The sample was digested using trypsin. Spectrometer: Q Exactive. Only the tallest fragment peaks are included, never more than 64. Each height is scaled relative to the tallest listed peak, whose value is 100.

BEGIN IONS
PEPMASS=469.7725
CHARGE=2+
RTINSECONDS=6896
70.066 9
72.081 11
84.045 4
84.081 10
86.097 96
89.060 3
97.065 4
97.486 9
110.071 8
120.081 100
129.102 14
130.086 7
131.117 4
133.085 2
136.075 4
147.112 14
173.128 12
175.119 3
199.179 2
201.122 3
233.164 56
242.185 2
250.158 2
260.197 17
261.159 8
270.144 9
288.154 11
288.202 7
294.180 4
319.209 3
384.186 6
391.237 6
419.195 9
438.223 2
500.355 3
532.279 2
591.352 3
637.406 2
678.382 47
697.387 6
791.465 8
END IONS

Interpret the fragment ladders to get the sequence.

The precursor is at m/z 469.7725, its charge is 2+, and its neutral mass is 937.530 Da.

Series: y; read from: C-terminus; start: water plus a proton (19.018):
y1 147.112: +128.094 = K
y2 260.197: +113.085 = L/I
y3 391.237: +131.040 = M
y5 591.352: +200.115 = perhaps L/I + S, or T + V (order unknown)
y6 678.382: +87.030 = S
y7 791.465: +113.083 = L/I
Last y ion to whole peptide (MH+): 147.07 = F

So far the sequence reads FLS[gap 200.115]MLK, with masses in place of the unread parts. Mass does not tell L from I, so L stands for either.

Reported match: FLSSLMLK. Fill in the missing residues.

200.115 Da is SL, whose residues add up to 200.116.
The whole peptide comes to 937.531 Da, against 937.530 measured.

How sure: near certain
Fragment annotation:
84.081  immonium K-NH3
86.097  immonium L/I
120.081  immonium F
129.102  y(1)-H2O
130.086  y(1)-NH3
147.112  y(1)
173.128  LS-CO internal
201.122  LS internal
233.164  a(2)
242.185  y(2)-H2O
260.197  y(2)
261.159  b(2)
270.144  LSS-H2O internal
288.154  LSS internal
391.237  y(3)
419.195  SSLM internal
591.352  y(5)
678.382  y(6)
791.465  y(7)